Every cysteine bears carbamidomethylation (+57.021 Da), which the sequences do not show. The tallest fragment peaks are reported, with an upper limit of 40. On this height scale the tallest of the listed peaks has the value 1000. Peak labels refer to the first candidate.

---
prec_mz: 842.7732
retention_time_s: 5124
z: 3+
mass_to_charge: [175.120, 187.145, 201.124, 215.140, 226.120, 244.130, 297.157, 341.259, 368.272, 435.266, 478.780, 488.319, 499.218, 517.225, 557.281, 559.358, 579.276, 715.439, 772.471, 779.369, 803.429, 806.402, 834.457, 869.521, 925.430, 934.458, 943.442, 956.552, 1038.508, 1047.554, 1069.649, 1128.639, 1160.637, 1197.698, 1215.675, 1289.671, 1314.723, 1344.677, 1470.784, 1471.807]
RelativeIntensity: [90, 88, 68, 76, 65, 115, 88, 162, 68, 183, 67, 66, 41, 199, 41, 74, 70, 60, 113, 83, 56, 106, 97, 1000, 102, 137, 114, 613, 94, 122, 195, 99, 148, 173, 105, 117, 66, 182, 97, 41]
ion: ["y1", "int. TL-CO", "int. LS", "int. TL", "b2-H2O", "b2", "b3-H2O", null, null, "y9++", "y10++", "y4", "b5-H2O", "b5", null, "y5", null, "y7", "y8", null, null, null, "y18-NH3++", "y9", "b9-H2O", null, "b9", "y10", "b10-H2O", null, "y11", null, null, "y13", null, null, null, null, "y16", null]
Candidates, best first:
1. (carb)-VTASDPLDTLGSEGALSPGGVASLLR, 0.80
2. other, 0.20
Precursor neutral mass: 2525.298 Da

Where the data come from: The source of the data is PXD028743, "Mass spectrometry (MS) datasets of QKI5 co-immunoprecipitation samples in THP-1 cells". Sample species: Homo sapiens. Experimental condition: strain: THP-1; material: nuclear lysate; treatment: anti-QKI5 immunoprecipitation. Cleavage enzyme: trypsin. MS/MS on Q Exactive, fragmentation by HCD.